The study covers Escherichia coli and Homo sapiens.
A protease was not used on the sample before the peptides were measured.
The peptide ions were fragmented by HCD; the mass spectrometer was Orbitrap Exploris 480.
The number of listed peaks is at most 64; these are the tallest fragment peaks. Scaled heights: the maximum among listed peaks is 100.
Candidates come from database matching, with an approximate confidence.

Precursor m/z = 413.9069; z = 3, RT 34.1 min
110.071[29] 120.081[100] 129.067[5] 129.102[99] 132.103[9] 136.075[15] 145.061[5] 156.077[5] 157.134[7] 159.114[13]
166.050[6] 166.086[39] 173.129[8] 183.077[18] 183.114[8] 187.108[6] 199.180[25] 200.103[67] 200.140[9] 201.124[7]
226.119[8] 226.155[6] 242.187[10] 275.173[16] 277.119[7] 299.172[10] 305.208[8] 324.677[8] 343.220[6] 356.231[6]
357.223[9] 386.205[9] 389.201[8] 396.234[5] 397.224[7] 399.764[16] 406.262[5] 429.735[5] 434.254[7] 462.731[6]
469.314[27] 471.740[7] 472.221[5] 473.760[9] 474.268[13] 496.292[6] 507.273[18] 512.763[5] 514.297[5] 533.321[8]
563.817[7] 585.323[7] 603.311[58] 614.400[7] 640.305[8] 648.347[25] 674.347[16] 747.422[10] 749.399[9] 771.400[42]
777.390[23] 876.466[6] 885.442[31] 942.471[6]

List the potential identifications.
1) LIKNPAERADL: secure, 99%

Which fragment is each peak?
y5 (603.311), y7 (771.400), y8 (885.442), b4 (469.314), a2 (199.180), y9 2+ (507.273), y6 (674.347), b5-NH3 2+ (275.173), y4 (474.268), y1 (132.103), y7 2+ (386.205), int. PAERAD (640.305), y10 2+ (563.817), int. IKN (356.231), b4-H2O 2+ (226.155)